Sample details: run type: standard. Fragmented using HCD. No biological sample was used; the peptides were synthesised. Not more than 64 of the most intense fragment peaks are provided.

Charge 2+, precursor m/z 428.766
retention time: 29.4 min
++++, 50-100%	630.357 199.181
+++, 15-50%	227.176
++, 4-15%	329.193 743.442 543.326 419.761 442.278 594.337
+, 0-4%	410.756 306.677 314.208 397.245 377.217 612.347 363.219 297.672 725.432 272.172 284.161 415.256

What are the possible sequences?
{"LLSTLGPR": "99%"}

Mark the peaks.
mz,ion
199.181,a2+
227.176,b2+
272.172,y2+
306.677,y6-H2O++
314.208,b3+
329.193,y3+
363.219,y7-H2O++
397.245,b4-H2O+
415.256,b4+
419.761,parent-H2O++
442.278,y4+
543.326,y5+
612.347,y6-H2O+
630.357,y6+
725.432,y7-H2O+
743.442,y7+